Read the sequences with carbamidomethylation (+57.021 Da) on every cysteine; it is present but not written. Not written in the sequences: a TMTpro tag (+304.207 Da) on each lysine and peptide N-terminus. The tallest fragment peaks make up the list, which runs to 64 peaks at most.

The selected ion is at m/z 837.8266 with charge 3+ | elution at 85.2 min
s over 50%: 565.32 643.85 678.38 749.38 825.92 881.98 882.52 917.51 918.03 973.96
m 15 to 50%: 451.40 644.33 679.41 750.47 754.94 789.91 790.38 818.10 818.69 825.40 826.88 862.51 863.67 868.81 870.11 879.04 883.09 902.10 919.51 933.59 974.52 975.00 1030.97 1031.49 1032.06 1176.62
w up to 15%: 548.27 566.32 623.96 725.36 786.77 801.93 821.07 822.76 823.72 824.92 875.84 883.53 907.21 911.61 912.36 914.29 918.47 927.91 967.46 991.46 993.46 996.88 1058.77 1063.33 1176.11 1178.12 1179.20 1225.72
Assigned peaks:
* 451.40 = y1
* 565.32 = y2
* 678.38 = y3
* 749.38 = y4
* 862.51 = y5
* 933.59 = y6
* 1225.72 = y8
* 643.85 = b6^2+
* 725.36 = b7^2+
* 789.91 = b8^2+
* 825.92 = b9^2+
* 881.98 = b10^2+
* 917.51 = b11^2+
* 973.96 = b12^2+
* 1031.49 = b13^2+
* 548.27 = y2-NH3
* 566.32 = y2 M+1
* 679.41 = y3 M+1
* 750.47 = y4 M+1
Call: KGTIYDYEAIALNK - 0.99
PTMs: only the fixed ones; Monoisotopic mass: 2510.4566 Da; Mass error: +0.5 ppm; Backbone bonds with an ion: 8 of 13; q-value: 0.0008; Measured neutral mass: 2510.458 Da; Order not shown by the fragments: K1-D6

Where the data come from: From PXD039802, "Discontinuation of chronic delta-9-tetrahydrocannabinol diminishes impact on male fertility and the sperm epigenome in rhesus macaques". Biological source: Macaca mulatta. Recorded for this sample: run type: fraction series; material: seminal fluid; mixed conditions: pre-THC, moderate THC, heavy THC and post-discontinuation samples plus pooled reference. Proteolytic enzyme: trypsin. Acquired on Orbitrap Fusion. MS2 resolution: low (0.5 m/z tolerance).